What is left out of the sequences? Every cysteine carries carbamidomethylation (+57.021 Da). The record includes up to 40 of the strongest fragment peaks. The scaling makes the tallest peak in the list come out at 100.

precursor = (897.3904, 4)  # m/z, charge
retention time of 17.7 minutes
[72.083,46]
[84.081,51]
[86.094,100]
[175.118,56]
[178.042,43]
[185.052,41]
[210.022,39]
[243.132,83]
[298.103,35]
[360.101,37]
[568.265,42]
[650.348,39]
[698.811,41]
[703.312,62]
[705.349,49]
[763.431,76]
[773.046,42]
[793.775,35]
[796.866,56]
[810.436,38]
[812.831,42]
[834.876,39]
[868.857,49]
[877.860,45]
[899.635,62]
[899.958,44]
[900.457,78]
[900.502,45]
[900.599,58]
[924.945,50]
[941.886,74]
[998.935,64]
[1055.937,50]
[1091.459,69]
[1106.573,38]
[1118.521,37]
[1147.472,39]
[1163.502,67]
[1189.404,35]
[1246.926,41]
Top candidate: KADYQVVDDEIEADLEENDASEDDIDDGFRR
Conf.: 90%
Formula: C148H224N40O64 | Precursor mass error: -5.0 ppm | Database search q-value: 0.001 | Order taken from the database: K1-V6, V7-E10, I11-E12, D14-L15, N18-D26, D27-R30
Marked peaks: 175.12 is y1 +R | 650.35 is y5 | 812.83 is y14++ | 941.89 is y16++ +EE | 1055.94 is y18++ +DL | 1091.46 is y19++ +A | 705.35 is b6 | 1163.50 is b10 | 868.86 is y15-NH3++ | 1147.47 is y20-NH3++ | 360.10 is int DDE | 72.08 is imm V | 84.08 is imm K-NH3 | 86.09 is imm L/I

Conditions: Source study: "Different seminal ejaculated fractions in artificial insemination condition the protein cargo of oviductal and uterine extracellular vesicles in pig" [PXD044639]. The origin of the sample is Sus scrofa domesticus. Sows were inseminated with one of three cumulative boar ejaculate fractions (F1 sperm-rich fraction; F2 F1 plus intermediate fraction; F3 F2 plus post-sperm-rich fraction) or left non-inseminated as controls, with five sows per group. Six days later, extracellular vesicles were isolated from oviductal and uterine flushings and their protein cargo was profiled. These runs appear to be oviductal samples, with the four groups coded A–D. Sample details: strain: Large White x Landrace crossbred sows; time: day 6 after onset of estrus or insemination; method: Agilent 6550 Q-TOF, reversed-phase C18, positive ESI, auto MS/MS. Peptides were produced with trypsin as the protease. Ion dissociation was performed by CID.